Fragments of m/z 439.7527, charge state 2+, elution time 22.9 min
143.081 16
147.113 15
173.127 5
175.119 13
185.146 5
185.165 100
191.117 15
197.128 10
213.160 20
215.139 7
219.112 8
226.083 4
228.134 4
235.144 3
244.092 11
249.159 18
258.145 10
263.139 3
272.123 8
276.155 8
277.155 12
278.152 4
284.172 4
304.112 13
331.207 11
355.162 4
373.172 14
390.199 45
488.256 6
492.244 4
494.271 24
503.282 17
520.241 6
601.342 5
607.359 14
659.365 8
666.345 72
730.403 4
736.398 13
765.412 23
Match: IVYINEK (confident, 99%)
Mods: none; Molecular formula: C41H67N9O12; Theoretical neutral mass: 877.4909 Da; Mass error: -0.1 ppm; Share of listed intensity explained: 66%; Bonds covered: 6 of 6; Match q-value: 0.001; Species: Bos taurus; Measured neutral mass: 877.491 Da; Residues the ladder does not order: none
Matched peaks:
143.081 16 none
147.113 15 y1
173.127 5 none
175.119 13 none
185.146 5 none
185.165 100 a2
191.117 15 none
197.128 10 none
213.160 20 b2
215.139 7 none
219.112 8 none
226.083 4 internal NE-H2O
228.134 4 internal IN
235.144 3 internal VY-CO
244.092 11 internal NE
249.159 18 internal YI-CO
258.145 10 y2-H2O
263.139 3 internal VY
272.123 8 none
276.155 8 y2
277.155 12 internal YI
278.152 4 none
284.172 4 none
304.112 13 none
331.207 11 none
355.162 4 none
373.172 14 y3-NH3
390.199 45 y3
488.256 6 none
492.244 4 none
494.271 24 none
503.282 17 y4
520.241 6 internal YINE
601.342 5 none
607.359 14 none
659.365 8 none
666.345 72 y5
730.403 4 none
736.398 13 none
765.412 23 y6

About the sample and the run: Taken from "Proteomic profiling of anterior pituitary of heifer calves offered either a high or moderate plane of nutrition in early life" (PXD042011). Material from Bos taurus was analysed. Conditions of this sample: material: anterior pituitary; time: 21 weeks of age. For digestion, trypsin was used. Run on Q Exactive HF, fragmented with HCD.